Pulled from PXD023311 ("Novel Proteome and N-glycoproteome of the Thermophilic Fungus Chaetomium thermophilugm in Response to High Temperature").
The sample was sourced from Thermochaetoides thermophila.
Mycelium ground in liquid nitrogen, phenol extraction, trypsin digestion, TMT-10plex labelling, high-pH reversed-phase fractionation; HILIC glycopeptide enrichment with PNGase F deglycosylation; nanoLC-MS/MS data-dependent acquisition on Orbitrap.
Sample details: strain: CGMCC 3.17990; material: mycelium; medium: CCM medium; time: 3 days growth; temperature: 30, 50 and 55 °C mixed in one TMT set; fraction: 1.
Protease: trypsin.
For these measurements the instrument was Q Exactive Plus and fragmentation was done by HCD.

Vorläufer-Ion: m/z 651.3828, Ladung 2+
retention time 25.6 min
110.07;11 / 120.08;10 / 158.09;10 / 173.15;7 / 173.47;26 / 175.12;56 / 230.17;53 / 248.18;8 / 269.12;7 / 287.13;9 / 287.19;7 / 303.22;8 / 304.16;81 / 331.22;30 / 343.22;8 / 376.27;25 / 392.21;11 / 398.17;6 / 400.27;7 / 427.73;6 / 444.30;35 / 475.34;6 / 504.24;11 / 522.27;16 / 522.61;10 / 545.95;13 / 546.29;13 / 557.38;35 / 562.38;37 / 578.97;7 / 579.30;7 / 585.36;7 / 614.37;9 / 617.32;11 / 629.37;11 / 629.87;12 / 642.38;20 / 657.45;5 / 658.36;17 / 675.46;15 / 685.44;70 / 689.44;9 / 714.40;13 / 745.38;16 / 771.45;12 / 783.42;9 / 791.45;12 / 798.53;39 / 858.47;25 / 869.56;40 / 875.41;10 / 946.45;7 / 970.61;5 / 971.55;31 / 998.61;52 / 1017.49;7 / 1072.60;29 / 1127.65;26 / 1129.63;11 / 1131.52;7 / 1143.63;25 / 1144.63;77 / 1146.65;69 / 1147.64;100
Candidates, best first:
1. [+229.1629]-TLLQIAEER | 99%
Elemental formula: C54[13C]4H101N14[15N]O18; Theoretical neutral mass: 1300.7554 Da; Error: -3.3 ppm; Backbone bonds with an ion: 8 of 8; Source protein: Deacetylase-like protein (CTHT_0071730, G0SFQ5); Location: 27-35; Organism: Chaetomium thermophilum; Precursor neutral mass: 1300.751 Da
Marked peaks:
- 304.16: y2
- 685.44: b4
- 175.12: y1
- 230.17: intact tag
- 998.61: b7
- 869.56: b6
- 798.53: b5
- 557.38: b3
- 444.30: b2
- 971.55: y8
- 331.22: b1
- 1127.65: b8
- 858.47: y7
- 642.38: p-H2O++
- 745.38: y6
- 617.32: y5
- 504.24: y4
- 158.09: y1-NH3
- 287.13: y2-NH3
- 303.22: a1
- 657.45: a4
- 970.61: a7